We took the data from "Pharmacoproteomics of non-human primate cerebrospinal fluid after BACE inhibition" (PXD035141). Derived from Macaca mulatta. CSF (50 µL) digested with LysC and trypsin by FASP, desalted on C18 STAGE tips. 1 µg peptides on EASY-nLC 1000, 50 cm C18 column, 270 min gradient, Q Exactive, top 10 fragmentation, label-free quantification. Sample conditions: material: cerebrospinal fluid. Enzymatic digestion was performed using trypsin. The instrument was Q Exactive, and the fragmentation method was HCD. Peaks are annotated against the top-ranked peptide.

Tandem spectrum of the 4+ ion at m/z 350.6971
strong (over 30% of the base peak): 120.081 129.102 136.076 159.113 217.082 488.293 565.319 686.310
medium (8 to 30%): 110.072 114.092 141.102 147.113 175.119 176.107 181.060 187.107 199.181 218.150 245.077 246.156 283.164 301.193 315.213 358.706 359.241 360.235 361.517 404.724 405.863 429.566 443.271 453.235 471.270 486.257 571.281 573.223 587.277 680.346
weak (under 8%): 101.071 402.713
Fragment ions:
- 101.071: imm Q
- 175.119: y1
- 199.181: a2
- 301.193: y4 2+
- 358.706: y5 2+
- 360.235: y2
- 429.566: y10 3+
- 471.270: y3-NH3
- 488.293: y3
Best hit: LLRDADDLQK[+57.0215]R
How sure: strong, 90%
Could also be: none in contention
Modified residues: carbamidomethylation on K10 | Molecular formula: C58H102N20O20 | Monoisotopic mass: 1398.7579 Da | Error: +1.0 ppm | Share of listed intensity explained: 19% | Bonds covered: 6 of 10 | Protein: Apolipoprotein E (APOE, Q28502)